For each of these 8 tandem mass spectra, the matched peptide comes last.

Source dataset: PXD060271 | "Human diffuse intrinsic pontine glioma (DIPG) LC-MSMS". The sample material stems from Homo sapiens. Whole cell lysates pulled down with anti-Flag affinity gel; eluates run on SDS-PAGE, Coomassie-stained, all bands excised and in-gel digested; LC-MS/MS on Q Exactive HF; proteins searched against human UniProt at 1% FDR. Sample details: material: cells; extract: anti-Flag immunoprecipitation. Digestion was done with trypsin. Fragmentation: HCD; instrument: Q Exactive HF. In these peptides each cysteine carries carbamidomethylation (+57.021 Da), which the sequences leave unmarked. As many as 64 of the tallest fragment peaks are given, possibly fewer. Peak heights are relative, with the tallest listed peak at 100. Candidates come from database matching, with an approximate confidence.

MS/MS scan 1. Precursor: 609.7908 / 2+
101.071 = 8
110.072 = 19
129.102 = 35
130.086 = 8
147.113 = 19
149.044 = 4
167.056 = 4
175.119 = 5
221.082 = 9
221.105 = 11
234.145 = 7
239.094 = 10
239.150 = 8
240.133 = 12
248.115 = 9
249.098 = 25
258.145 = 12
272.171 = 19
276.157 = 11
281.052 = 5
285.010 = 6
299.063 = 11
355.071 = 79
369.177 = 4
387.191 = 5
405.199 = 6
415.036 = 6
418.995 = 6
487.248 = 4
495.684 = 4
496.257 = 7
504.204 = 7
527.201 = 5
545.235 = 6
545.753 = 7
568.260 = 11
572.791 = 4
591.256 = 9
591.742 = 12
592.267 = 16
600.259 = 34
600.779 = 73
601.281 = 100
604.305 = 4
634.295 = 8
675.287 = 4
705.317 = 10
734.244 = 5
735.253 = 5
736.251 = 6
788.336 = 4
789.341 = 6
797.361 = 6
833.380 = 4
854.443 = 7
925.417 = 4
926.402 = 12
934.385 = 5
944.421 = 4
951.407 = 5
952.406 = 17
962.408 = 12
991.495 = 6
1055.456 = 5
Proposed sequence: QKEQHYEEK
Certainty: very strong
Ion assignments:
ion	m/z
prec-NH3++	601.281
prec-H2O++	600.779
y_1-H2O	129.102
y_1	147.113
imm. H	110.072
y_2-H2O	258.145
y_7	962.408
b_7-NH3	926.402
b_2-NH3	240.133
y_2	276.157
y_4	568.260
y_5	705.317
b_2-H2O	239.150
y_1-NH3	130.086
a_1	101.071
b_5-NH3	634.295
b_4-H2O	496.257
y_8++	545.753
b_6-NH3	797.361
y_3	405.199
b_8-NH3	1055.456
y_3-H2O	387.191
y_6	833.380
y_7-H2O	944.421
b_7-H2O	925.417
b_3-NH3	369.177

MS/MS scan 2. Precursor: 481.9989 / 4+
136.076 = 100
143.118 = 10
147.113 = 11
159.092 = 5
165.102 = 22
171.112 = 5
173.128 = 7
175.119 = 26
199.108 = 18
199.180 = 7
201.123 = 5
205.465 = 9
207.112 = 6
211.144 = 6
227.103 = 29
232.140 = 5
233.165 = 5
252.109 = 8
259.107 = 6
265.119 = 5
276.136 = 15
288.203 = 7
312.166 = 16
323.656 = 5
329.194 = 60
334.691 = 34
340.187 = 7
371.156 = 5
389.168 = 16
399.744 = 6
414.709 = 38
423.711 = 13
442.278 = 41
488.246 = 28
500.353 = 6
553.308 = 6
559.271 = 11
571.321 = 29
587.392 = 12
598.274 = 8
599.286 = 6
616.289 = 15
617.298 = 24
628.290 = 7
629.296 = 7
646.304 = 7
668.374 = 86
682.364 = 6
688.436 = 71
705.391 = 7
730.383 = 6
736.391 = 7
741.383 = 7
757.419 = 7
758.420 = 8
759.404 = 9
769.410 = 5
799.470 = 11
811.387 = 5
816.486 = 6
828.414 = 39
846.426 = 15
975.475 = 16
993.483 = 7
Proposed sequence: NHHVASLSFYTPEIPGR
Certainty: very strong
Ion assignments:
ion	m/z
imm. Y	136.076
y_6	668.374
y_3	329.194
y_4	442.278
b_8-H2O	828.414
b_8-H2O++	414.709
y_6++	334.691
PE internal	227.103
y_5	571.321
b_4	488.246
y_1	175.119
y_3++	165.102
TP internal	199.108
b_9-H2O	975.475
b_3	389.168
y_3-NH3	312.166
b_8	846.426
b_8++	423.711
b_5	559.271
VA-CO internal	143.118
b_7	759.404
b_2	252.109
SL-CO internal	173.128
b_11++	629.296
b_6	646.304
b_6-H2O	628.290
b_9	993.483
b_7-H2O	741.383
PEI internal	340.187
y_5-H2O	553.308
IP internal	211.144
YT internal	265.119
b_3-H2O	371.156
b_6++	323.656
y_7	769.410
SL internal	201.123
VA internal	171.112
y_2	232.140

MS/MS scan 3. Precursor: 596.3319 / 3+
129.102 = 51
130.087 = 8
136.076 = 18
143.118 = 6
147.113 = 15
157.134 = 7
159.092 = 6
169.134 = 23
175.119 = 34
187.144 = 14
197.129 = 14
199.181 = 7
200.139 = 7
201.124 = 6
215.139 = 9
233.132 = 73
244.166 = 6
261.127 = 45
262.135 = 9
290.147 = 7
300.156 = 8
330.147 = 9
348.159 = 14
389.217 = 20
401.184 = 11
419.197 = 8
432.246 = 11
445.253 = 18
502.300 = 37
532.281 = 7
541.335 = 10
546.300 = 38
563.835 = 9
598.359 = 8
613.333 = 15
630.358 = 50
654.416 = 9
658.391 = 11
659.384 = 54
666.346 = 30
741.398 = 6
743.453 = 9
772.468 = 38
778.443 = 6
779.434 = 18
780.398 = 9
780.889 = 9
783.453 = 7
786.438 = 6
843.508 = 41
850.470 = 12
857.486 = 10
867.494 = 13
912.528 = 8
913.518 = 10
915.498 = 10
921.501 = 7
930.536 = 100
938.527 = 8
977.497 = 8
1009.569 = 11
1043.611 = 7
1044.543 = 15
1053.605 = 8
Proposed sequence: LKGELIEM(ox)NLQIVDR
Certainty: very strong
Ion assignments:
ion	m/z
y_5	630.358
y_4	502.300
y_1	175.119
y_3	389.217
y_5-NH3	613.333
b_9	1044.543
b_5	541.335
y_7	857.486
b_6	654.416
b_7	783.453
y_2	290.147

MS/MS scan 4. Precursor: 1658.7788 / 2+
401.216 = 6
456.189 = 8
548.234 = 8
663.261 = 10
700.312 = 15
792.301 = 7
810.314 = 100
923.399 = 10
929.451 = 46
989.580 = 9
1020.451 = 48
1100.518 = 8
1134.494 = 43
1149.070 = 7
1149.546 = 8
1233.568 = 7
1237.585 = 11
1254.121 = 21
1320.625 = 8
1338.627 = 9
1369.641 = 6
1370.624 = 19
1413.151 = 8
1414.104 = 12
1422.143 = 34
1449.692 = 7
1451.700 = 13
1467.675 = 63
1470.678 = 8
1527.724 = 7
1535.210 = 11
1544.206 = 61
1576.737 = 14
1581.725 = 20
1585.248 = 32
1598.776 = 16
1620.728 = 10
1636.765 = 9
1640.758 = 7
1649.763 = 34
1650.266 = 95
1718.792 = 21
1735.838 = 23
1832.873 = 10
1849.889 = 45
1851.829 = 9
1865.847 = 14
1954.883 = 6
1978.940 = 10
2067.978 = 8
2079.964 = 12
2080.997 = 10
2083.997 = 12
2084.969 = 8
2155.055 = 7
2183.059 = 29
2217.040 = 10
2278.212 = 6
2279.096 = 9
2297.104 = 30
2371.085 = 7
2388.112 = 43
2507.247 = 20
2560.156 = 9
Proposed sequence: TKPFPWGDGNHTLFHNPHVNPLPTGYEDE
Certainty: very strong
Ion assignments:
ion	m/z
y_7	810.314
prec-NH3++	1650.266
y_13	1467.675
y_27++	1544.206
y_9	1020.451
b_8	929.451
b_16	1849.889
y_21	2388.112
y_10	1134.494
y_25++	1422.143
prec-H2O++	1649.763
b_28++	1585.248
b_20	2297.104
b_19	2183.059
b_15	1735.838
y_15	1718.792
b_22++	1254.121
y_14	1581.725
b_22	2507.247
y_12	1370.624
b_14	1598.776
PFPWGD internal	700.312
b_28-NH3++	1576.737
y_16	1865.847
b_13	1451.700
y_18	2079.964
b_18	2083.997
y_27-H2O++	1535.210
b_11	1237.585
y_19	2217.040
y_8	923.399
PTGYED internal	663.261
y_17	1978.940
b_12	1338.627
b_20-H2O	2279.096
y_23	2560.156
y_25-H2O++	1413.151
PWGD internal	456.189
b_10	1100.518
PTGYE internal	548.234
b_12-H2O	1320.625
y_21-NH3	2371.085
b_27++	1527.724
a_19	2155.055
y_7-H2O	792.301
y_11	1233.568

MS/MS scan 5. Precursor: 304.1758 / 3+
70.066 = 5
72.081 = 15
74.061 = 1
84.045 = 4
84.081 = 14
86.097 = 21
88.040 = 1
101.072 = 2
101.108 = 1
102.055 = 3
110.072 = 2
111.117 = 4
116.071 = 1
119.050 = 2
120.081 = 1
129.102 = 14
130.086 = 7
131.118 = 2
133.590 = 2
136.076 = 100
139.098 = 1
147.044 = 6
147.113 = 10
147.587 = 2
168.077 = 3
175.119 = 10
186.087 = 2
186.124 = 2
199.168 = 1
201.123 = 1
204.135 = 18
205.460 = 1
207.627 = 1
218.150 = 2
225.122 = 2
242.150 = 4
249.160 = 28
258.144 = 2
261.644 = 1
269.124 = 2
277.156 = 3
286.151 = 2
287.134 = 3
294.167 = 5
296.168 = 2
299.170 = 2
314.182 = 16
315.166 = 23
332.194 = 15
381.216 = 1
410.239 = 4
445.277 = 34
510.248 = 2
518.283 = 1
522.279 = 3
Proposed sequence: RHVELEK
Certainty: strong
Ion assignments:
ion	m/z
imm. L/I	86.097
imm. V	72.081
imm. K-NH3	84.081
y_1-H2O	129.102
y_1	147.113
y_1-NH3	130.086
b_2	294.167
imm. E-H2O	84.045
imm. E	102.055
b_4	522.279
b_2++	147.587
imm. H	110.072
y_2-H2O	258.144
b_4++	261.644
imm. K	101.108
y_1++	74.061
y_4	518.283

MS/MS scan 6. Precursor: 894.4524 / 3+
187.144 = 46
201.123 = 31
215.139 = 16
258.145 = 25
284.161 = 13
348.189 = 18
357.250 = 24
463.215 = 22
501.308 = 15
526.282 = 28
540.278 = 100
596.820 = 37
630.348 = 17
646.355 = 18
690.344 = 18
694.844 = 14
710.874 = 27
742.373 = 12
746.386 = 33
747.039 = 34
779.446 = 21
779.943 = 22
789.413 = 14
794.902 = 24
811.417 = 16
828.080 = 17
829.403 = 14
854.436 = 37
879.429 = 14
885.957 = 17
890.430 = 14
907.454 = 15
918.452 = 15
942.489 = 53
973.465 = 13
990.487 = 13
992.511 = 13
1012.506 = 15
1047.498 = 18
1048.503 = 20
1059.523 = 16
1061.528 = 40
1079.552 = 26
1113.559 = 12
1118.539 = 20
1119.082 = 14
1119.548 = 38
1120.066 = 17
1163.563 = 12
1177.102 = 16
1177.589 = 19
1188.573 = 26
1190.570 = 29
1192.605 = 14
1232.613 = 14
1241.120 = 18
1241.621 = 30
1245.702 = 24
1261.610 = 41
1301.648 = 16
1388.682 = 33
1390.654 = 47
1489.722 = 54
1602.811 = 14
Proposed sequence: TLTKGEVGCFLSHYSIWEEVVAR
Certainty: strong
Ion assignments:
ion	m/z
a_2	187.144
b_19++	1119.548
y_11	1388.682
y_13++	794.902
b_6	630.348
b_2	215.139
b_5	501.308
y_11++	694.844
b_17++	990.487

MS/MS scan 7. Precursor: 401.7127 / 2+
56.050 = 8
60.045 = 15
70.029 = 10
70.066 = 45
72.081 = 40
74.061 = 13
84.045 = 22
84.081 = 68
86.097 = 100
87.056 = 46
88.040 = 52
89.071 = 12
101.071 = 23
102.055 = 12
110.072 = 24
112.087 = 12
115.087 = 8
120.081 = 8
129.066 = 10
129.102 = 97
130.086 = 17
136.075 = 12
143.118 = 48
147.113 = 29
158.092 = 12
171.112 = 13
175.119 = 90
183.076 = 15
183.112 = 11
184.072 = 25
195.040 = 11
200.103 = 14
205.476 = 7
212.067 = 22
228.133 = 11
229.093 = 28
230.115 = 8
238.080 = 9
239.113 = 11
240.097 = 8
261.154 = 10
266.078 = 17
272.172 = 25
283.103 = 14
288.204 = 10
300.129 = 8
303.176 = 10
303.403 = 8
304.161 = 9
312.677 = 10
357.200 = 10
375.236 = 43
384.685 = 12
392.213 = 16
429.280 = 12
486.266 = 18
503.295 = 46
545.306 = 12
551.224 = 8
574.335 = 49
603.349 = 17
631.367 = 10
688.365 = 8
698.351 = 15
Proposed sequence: NNAQSIR
Certainty: very strong
Ion assignments:
ion	m/z
imm. L/I	86.097
y_1	175.119
y_5	574.335
a_1	87.056
y_4	503.295
y_3	375.236
b_2	229.093
imm. Q	101.071
imm. Q-NH3	84.045
b_2-NH3	212.067
y_4-NH3	486.266
imm. S	60.045
b_3-NH3	283.103
imm. R-NH3	112.087
y_1-NH3	158.092
y_2	288.204
y_6	688.365
b_3	300.129

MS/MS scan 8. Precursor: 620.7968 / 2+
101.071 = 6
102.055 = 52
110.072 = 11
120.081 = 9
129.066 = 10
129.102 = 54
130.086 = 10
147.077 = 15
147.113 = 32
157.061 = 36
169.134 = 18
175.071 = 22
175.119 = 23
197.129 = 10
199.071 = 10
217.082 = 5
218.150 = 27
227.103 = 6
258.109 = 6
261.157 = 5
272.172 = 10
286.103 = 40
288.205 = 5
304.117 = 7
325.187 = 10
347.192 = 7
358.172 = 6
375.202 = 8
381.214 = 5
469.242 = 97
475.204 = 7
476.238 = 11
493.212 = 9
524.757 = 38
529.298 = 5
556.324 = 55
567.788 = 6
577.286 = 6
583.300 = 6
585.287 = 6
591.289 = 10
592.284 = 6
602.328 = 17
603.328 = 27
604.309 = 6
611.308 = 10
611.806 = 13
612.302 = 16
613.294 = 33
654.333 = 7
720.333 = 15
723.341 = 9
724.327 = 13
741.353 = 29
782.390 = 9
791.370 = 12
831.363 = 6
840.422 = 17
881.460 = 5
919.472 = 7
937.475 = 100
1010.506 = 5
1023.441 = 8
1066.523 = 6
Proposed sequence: SSEPVQHEEAK
Certainty: very strong
Ion assignments:
ion	m/z
y_8	937.475
y_8++	469.242
y_1-H2O	129.102
imm. E	102.055
b_3-H2O	286.103
y_9-H2O++	524.757
b_2-H2O	157.061
y_5	613.294
y_1	147.113
y_6	741.353
y_2	218.150
b_2	175.071
PV-CO internal	169.134
y_7	840.422
a_2	147.077
PVQHEE internal	720.333
y_6-NH3	724.327
y_4	476.238
imm. H	110.072
PVQ internal	325.187
PV internal	197.129
PVQHE internal	591.289
y_1-NH3	130.086
SE-H2O internal	199.071
y_6-H2O	723.341
b_9	1023.441
b_3	304.117
y_8-H2O	919.472
y_3	347.192
imm. Q	101.071
y_9	1066.523
EP internal	227.103
SE internal	217.082